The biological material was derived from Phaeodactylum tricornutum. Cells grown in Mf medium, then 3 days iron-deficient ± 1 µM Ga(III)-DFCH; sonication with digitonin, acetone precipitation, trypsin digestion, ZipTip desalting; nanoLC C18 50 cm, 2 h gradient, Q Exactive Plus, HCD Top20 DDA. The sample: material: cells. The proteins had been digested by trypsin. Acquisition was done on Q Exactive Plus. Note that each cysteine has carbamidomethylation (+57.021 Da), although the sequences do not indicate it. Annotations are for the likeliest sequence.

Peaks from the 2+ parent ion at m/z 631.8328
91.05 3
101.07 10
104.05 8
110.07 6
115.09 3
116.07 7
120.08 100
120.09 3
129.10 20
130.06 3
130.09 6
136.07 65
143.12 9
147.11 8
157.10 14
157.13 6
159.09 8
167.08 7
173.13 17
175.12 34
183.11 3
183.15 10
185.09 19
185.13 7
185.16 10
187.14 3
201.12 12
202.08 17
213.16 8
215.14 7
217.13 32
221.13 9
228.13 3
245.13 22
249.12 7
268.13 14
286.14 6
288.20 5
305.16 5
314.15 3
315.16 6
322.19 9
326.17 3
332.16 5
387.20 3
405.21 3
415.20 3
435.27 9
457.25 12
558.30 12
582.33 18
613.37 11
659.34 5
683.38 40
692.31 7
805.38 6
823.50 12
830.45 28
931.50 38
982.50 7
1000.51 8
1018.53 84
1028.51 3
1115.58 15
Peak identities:
y1 +R 175.12
y2 +F 322.19
y3 +I 435.27
y4 +F 582.33
y5 +T 683.38
y6 +F 830.45
y7 +T 931.50
y8 +S 1018.53
y9 +P 1115.58
y9²⁺ 558.30
b2 +FP 245.13
b3 +S 332.16
y2-NH3 305.16
y7-H2O²⁺ 457.25
y8-H2O 1000.51
b3-H2O 314.15
b4-H2O 415.20
a2 217.13
internal PS-CO 157.10
internal PS-H2O 167.08
internal PS 185.09
internal TF-CO 221.13
internal TF 249.12
internal PST-H2O 268.13
internal PST 286.14
imm(F) 120.08
Match: FPSTFTFIFR
Est. probability: 0.99
Modifications: none; Bond coverage: 9 of 9; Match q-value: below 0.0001; Source protein: ABC1 atypical kinase-like domain-containing protein (PHATRDRAFT_bd474, B7S438); Location: 420-429; Taxon: Phaeodactylum tricornutum; Neutral mass: 1261.651 Da; Residues the ladder does not order: none